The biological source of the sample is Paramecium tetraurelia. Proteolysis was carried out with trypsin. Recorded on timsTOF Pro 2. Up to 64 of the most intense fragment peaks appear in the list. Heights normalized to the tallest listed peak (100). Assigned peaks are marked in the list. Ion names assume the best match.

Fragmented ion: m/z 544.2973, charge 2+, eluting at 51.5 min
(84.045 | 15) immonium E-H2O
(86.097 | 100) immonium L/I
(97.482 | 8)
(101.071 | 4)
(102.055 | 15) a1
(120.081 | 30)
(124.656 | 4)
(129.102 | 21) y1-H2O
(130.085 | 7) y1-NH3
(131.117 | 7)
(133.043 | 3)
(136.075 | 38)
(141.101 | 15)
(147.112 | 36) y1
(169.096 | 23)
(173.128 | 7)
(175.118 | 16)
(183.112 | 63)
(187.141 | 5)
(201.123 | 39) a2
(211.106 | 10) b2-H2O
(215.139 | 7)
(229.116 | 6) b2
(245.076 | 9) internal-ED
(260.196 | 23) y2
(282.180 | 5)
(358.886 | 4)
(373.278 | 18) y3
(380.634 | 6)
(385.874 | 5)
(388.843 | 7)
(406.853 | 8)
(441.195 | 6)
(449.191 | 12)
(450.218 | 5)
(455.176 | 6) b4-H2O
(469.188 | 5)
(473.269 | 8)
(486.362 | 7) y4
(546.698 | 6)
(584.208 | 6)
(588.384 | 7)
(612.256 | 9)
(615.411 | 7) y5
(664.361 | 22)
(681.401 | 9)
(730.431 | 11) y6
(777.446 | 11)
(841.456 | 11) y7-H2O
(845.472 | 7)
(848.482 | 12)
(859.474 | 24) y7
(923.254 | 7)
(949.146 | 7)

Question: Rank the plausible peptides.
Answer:
1. EVEDELLLK - near certain

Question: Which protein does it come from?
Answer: Myb-like DNA-binding domain-containing protein (GSPATT00021939001, A0E0F4), residues 29 to 37 (shared; other genes: 2).

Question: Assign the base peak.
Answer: The peak at m/z 86.097 comes from immonium L/I, that is, the immonium ion of leucine or isoleucine.

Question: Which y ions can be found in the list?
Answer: y1, y2, y3, y4, y5, y6 and y7.

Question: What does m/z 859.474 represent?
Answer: That's y7 at m/z 859.474, in other words the last 7 residues (EDELLLK), charge 1+.